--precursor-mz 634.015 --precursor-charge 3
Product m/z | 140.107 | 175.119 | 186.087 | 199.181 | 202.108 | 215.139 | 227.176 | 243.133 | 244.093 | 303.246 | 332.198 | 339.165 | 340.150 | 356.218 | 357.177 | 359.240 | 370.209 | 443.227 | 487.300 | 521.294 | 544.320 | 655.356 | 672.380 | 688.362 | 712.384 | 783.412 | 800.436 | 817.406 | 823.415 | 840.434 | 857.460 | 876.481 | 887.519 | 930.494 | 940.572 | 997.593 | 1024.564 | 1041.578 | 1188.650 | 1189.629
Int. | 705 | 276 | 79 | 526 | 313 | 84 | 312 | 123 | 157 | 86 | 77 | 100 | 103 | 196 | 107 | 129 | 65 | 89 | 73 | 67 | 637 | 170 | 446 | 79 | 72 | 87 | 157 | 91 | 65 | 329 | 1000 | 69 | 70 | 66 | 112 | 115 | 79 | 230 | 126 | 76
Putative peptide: ILELDQFK[Propionyl]GQQGQK[Propionyl]R [90%]
Modifications: propionylation on K8 and propionylation on K14 | Share of listed intensity explained: 72% | Backbone bonds with an ion: 11 of 14 | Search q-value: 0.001 | Taxon: Homo sapiens | Measured neutral mass: 1899.023 Da
Fragment ions: 175.119 y1 | 186.087 int. GQ | 199.181 a2 | 215.139 int. LE-CO | 227.176 b2 | 243.133 int. LE | 244.093 int. DQ | 332.198 int. FK[Propionyl] | 356.218 b3 | 357.177 int. LDQ | 359.240 y2 | 370.209 int. K[Propionyl]GQ | 487.300 y3 | 521.294 y8++ | 544.320 y4 | 655.356 y5-NH3 | 672.380 y5 | 712.384 b6 | 783.412 y6-NH3 | 800.436 y6 | 840.434 y7-NH3 | 857.460 y7 | 1024.564 y8-NH3 | 1041.578 y8 | 1188.650 y9

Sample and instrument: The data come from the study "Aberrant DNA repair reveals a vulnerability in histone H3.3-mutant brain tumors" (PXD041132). Source organism: Homo sapiens. Enzyme: trypsin. The measurements used Q Exactive HF as the mass spectrometer and HCD for fragmentation.